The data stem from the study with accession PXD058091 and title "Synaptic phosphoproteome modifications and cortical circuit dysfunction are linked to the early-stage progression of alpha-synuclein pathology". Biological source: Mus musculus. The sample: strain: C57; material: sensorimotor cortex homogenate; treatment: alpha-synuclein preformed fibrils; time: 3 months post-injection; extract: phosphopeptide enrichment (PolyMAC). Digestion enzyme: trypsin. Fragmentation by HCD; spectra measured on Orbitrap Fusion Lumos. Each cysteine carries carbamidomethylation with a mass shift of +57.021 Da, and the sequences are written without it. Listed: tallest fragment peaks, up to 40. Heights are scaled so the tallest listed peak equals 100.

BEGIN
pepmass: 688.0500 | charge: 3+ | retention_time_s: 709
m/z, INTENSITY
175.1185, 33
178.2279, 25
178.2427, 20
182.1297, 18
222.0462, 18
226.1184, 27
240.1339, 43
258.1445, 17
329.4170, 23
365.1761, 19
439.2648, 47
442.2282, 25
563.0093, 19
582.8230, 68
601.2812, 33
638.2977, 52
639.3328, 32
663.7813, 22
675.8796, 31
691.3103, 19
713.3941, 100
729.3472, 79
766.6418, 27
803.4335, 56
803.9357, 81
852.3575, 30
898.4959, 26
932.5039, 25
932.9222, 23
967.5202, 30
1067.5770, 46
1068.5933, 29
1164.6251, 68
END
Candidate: KAKEPSEKPPEKPSKPER
ID confidence: 90%
Mods: none
Elemental formula: C90H152N26O29
Matched intensity: 54%
Cleavages seen: 6 of 17
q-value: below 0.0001
From protein: Microtubule-associated protein 1A (Map1a, Q9QYR6)
Protein positions: 362-379
Identified fragments: 175.12 y(1), 182.13 b(2)-H2O, 240.13 internal KE-H2O, 258.14 internal KE, 439.26 b(4)-H2O, 442.23 internal KEPS, 582.82 y(10)++, 713.39 y(6), 803.43 y(14)++, 803.94 y(14)++ M+1, 898.50 b(8), 967.52 y(17)++, 1067.58 y(9), 1164.63 y(10)